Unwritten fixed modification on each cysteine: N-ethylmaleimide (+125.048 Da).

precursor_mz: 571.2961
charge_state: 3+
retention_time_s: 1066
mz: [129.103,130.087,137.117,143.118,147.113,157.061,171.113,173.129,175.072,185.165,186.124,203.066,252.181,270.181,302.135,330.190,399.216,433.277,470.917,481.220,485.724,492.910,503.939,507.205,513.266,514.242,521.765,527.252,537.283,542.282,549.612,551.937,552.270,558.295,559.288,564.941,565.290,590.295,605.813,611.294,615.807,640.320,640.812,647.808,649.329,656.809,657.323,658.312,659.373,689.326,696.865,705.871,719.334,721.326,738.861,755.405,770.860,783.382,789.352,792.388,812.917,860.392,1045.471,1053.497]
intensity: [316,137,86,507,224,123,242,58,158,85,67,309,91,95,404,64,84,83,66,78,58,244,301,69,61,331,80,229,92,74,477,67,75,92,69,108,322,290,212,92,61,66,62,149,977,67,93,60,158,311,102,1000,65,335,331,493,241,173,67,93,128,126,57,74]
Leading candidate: SDVLSHREEPETGKK
Confidence in the match: very high
Modified residues: none
Precursor error: +7.5 ppm
Explained intensity: 54%
Cleavages seen: 10 of 14
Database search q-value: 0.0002
Species: Drosophila melanogaster
Precursor neutral mass: 1710.866 Da
Order taken from the database: R7-E9, P10-E11, T12-G13
Peak identities: y1-H2O at 129.103, y1-NH3 at 130.087, y1 at 147.113, a2 at 175.072, internal GK at 186.124, b2 at 203.066, b3 at 302.135, y6++ at 330.190, y4 at 433.277, y12+++ at 470.917, y13+++ at 503.939, internal PETGK at 513.266, b9++ at 527.252, y9++ at 537.283, y14+++ at 542.282, precursor-H2O+++ at 565.290, y10++ at 605.813, y11-H2O++ at 640.320, y11-NH3++ at 640.812, y11++ at 649.329, y6 at 659.373, y12-H2O++ at 696.865, y12++ at 705.871, b13++ at 719.334, y13++ at 755.405, b14++ at 783.382, y14++ at 812.917, b9 at 1053.497

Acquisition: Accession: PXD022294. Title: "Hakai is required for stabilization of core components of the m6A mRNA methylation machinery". The origin of the sample is Drosophila melanogaster. Experimental condition: strain: S2R+; material: cells; silac mix: Hakai knockdown (heavy) vs lacZ control knockdown (light), forward. Proteins were proteolysed with trypsin. Acquisition details: instrument Q Exactive Plus, fragmentation HCD.